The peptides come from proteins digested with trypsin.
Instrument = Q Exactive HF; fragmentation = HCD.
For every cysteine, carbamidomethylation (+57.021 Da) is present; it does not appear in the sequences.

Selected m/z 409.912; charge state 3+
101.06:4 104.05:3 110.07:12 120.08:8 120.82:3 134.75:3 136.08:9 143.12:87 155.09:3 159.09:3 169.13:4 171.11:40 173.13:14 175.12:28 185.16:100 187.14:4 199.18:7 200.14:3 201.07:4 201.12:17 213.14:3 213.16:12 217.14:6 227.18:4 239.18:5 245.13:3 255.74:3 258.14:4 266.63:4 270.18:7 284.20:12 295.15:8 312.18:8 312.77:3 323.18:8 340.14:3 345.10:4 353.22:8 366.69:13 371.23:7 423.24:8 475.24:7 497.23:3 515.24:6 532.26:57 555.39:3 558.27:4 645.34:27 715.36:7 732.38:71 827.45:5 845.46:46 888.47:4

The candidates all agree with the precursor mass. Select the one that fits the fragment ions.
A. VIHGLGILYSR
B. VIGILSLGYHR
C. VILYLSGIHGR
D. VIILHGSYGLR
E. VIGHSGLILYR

B

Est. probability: 99%
Ions assigned:
immonium H	110.07
immonium Y	136.08
internal-IG-CO	143.12
internal-IG	171.11
internal-LS-CO	173.13
y1	175.12
a2	185.16
internal-IL-CO	199.18
internal-LS	201.12
b2	213.16
internal-IL	227.18
internal-SLG	258.14
y4(2+)	266.63
b3	270.18
internal-IGI	284.20
y2-NH3	295.15
y2	312.18
y5(2+)	323.18
y6(2+)	366.69
internal-GILS	371.23
y7(2+)	423.24
y3	475.24
y4-NH3	515.24
y4	532.26
y5	645.34
y6-NH3	715.36
y6	732.38
y7-H2O	827.45
y7	845.46